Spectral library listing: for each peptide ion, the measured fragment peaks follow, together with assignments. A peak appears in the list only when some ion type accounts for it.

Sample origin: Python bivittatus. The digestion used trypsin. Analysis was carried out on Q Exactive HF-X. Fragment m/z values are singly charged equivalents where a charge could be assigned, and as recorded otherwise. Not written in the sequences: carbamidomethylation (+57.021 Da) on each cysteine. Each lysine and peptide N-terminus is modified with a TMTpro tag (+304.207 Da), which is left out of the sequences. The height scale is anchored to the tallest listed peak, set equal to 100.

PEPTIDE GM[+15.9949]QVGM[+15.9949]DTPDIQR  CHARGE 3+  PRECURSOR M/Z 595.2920
509.271 / 100 (b2); 628.341 / 95 (y5); 637.330 / 92 (b3); 984.474 / 78 (y9-CH4SO); 729.387 / 54 (y6); 416.261 / 51 (y3); 362.236 / 51 (b1); 573.331 / 49 (b3-CH4SO)
844.416 / 33 (y7); 175.119 / 28 (y1); 793.419 / 21 (b5); 1048.473 / 18 (y9); 445.273 / 18 (b2-CH4SO); 708.403 / 18 (a4); 609.335 / 16 (a3); 736.398 / 14 (b4)
531.289 / 14 (y4); 303.177 / 13 (y2); 927.452 / 11 (y8-CH4SO); 213.087 / 10 (int PD); 672.400 / 10 (b4-CH4SO); 826.404 / 10 (y7-H2O); 205.064 / 10 (int GM[+15.9949]); 611.315 / 8 (y5-NH3)
217.082 / 8 (int DT); 320.091 / 8 (int GM[+15.9949]D); 286.151 / 7 (y2-NH3); 263.069 / 6 (int M[+15.9949]D); 1083.544 / 5 (y10-CH4SO); 305.214 / 5 (tag ion); 940.447 / 4 (b6); 514.262 / 4 (y4-NH3)
454.229 / 4 (int PDIQ); 326.171 / 4 (int PDI); 991.445 / 4 (y8); 199.071 / 4 (int DT-H2O); 1030.459 / 3 (y9-H2O); 776.394 / 3 (b5-NH3); 711.378 / 3 (y6-H2O); 421.138 / 3 (int GM[+15.9949]DT)
112.087 / 2 (Imm-R-NH3); 712.363 / 2 (y6-NH3); 158.092 / 2 (y1-NH3); 399.236 / 2 (y3-NH3); 413.707 / 2 (y7-H2O^2+); 185.092 / 2 (int PD-CO); 242.150 / 2 (int IQ); 356.193 / 2 (y6-H2O^2+)
364.117 / 2 (int M[+15.9949]DT)
Confidence: almost certain, 99%

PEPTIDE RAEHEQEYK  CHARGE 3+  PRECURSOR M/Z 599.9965
927.497 / 100 (b5); 592.801 / 78 (b7^2+); 451.320 / 74 (y1); 1184.595 / 66 (b7); 110.072 / 65 (Imm-H); 614.383 / 63 (y2); 528.281 / 49 (b6^2+); 1347.656 / 48 (b8)
305.215 / 45 (tag ion); 644.368 / 32 (b3-NH3); 661.396 / 31 (b3); 1156.599 / 30 (a7); 455.739 / 30 (b5-NH3^2+); 743.428 / 28 (y3); 871.483 / 27 (y4); 136.076 / 27 (Imm-Y)
584.291 / 27 (b7-NH3^2+); 1055.561 / 26 (b6); 391.217 / 21 (b4-NH3^2+); 798.454 / 17 (b4)
Confidence: almost certain, 99%

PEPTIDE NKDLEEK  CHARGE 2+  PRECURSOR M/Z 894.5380
1788.067 / 100 (parent); 966.586 / 11 (b3); 822.490 / 7 (y4); 1337.756 / 6 (b6); 451.320 / 6 (y1); 305.214 / 5 (tag ion); 1208.712 / 4 (b5); 580.363 / 4 (y2)
1079.671 / 3 (b4); 419.257 / 2 (b1); 851.560 / 2 (b2); 1369.819 / 2 (y6); 709.405 / 2 (y3); 937.516 / 2 (y5)
Confidence: almost certain, 99%

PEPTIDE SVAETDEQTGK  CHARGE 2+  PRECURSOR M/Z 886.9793
907.469 / 100 (b6); 392.246 / 99 (b1); 451.320 / 98 (y1); 691.394 / 72 (b4); 609.389 / 66 (y3); 491.315 / 65 (b2); 305.214 / 62 (tag ion); 508.341 / 59 (y2)
1036.515 / 58 (b7); 1082.567 / 48 (y7); 1164.568 / 47 (b8); 1282.640 / 47 (y9); 981.517 / 44 (y6); 562.351 / 43 (b3); 1211.608 / 34 (y8); 737.447 / 34 (y4)
867.493 / 31 (y5 13C); 866.490 / 30 (y5); 463.319 / 19 (a2); 364.252 / 9 (a1); 592.364 / 9 (y3-NH3); 473.306 / 7 (b2-H2O); 720.422 / 7 (y4-NH3); 663.398 / 6 (a4)
719.438 / 6 (y4-H2O); 534.357 / 6 (a3)
Confidence: almost certain, 99%